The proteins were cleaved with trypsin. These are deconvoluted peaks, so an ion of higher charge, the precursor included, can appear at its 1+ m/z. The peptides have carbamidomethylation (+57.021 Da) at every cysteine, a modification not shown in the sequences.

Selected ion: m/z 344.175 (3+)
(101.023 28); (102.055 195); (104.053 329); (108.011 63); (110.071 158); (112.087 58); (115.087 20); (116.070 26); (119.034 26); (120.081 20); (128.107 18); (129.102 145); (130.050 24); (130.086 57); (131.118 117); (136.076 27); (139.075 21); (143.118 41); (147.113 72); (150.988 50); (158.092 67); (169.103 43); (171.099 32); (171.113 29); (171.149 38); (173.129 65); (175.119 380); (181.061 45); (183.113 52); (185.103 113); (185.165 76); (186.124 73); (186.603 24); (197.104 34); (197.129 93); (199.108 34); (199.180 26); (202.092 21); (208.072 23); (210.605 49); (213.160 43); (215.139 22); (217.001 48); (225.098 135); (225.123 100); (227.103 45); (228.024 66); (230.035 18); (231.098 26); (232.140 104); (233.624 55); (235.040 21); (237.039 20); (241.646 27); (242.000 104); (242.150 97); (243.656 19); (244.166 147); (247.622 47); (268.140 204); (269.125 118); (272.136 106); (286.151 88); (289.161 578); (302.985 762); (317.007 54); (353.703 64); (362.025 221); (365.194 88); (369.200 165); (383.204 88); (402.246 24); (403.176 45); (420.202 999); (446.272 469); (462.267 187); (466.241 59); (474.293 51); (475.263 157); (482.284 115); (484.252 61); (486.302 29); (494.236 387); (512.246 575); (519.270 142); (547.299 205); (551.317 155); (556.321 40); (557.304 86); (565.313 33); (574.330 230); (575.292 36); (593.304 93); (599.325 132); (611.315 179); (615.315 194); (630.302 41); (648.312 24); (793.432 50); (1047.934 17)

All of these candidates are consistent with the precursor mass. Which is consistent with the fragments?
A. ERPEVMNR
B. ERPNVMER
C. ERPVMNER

Choose A, ERPEVMNR. How many b and y ions does each candidate match? 10 for A, 4 for B and 4 for C.

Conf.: almost certain, 99%
Ions assigned:
y1	175.119
y2	289.161
y3	420.202
y3^2	210.605
y4	519.270
y5	648.312
b2	286.151
b3	383.204
b4	512.246
b5	611.315
y1-17	158.092
y2-17	272.136
y3-17	403.176
y3-17^2	202.092
y5-18	630.302
b2-18	268.140
b2-17	269.125
b3-18	365.194
b4-18	494.236
b4-18^2	247.622
b5-18	593.304
a1	102.055
a4	484.252
internal PE-28	199.108
internal PE	227.103
immonium M	104.053
immonium R-17	112.087